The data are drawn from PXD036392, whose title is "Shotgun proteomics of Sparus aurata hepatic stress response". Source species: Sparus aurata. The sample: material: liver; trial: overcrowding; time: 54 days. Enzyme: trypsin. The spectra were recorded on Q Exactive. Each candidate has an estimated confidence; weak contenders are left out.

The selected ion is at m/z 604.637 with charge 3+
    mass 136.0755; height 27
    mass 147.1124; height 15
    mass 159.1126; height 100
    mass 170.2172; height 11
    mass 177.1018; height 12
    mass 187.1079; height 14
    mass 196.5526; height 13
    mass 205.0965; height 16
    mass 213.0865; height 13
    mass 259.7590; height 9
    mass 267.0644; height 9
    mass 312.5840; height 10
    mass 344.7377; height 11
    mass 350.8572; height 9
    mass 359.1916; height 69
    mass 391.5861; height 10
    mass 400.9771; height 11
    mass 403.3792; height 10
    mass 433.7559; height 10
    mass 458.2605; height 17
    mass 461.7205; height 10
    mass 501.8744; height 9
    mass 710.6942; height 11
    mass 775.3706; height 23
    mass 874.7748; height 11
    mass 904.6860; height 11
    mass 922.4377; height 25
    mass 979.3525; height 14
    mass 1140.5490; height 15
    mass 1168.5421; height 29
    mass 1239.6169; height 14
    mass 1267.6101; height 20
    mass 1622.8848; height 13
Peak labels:
147.1124,y1 +K
359.1916,y3 +PD
458.2605,y4 +V
187.1079,b2 +SV
775.3706,b7
922.4377,b8 +F
461.7205,b8^2+
159.1126,a2
177.1018,int GF-CO
205.0965,int GF
213.0865,int PD
136.0755,Y immonium
Candidate: SVGYRPDFVGFEVPDK (0.90)
Modifications: none; Theoretical neutral mass: 1810.8890 Da; Explained intensity: 57%; Cleavages seen: 6 of 15; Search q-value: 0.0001; Neutral mass: 1810.889 Da; Residues the ladder does not order: S1-V2, G3-D7, V9-E12, P14-D15